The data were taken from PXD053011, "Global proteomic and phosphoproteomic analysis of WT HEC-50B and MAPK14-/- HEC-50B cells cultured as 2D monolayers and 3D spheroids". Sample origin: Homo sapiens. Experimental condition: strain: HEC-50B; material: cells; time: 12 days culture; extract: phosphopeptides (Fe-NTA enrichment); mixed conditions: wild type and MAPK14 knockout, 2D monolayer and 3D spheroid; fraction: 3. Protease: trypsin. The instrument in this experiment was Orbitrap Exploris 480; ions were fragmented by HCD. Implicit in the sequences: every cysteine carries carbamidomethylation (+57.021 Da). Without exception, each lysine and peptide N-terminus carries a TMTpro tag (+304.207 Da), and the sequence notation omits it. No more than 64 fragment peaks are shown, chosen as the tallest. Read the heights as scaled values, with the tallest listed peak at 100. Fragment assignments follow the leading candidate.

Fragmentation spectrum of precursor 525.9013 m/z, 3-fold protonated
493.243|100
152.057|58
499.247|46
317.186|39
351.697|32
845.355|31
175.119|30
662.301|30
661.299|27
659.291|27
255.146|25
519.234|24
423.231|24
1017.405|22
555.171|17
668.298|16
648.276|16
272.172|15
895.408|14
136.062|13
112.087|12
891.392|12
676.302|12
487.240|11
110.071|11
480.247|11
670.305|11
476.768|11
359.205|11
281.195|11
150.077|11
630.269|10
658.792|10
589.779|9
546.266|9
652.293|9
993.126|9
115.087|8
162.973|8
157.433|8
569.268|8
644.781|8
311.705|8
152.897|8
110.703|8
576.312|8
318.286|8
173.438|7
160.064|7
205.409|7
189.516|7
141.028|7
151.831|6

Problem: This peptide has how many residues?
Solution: Number of residues: 10.

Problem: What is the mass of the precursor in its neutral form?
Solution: Take the m/z, subtract 1.00728, multiply what remains by 3, and you get 1574.682 Da.

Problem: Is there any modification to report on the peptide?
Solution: Yes, it carries phosphorylation on S4.

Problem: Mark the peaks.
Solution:
| m/z | ion |
|---|---|
| 175.119 | y1 +R |
| 272.172 | y2 +P |
| 359.205 | y3 +S |
| 519.234 | y4 +C |
| 648.276 | y5 +E |
| 317.186 | b3++ +RGD |
| 255.146 | y2-NH3 |
| 630.269 | y5-H2O |
| 845.355 | y7-H3PO4 |
| 1017.405 | y9-H3PO4 |
| 351.697 | b4-H3PO4++ |
| 480.247 | b6-H3PO4++ |
| 493.243 | precursor-H3PO4+++ |
| 112.087 | immonium R-NH3 |

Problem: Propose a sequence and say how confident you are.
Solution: RGDS(+79.97)QECSPR
Certainty: 0.99

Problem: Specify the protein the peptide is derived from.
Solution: Chromatin assembly factor 1 subunit A (CHAF1A, Q13111), residues 196 to 205.

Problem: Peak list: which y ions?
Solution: y1, y2, y3, y4 and y5.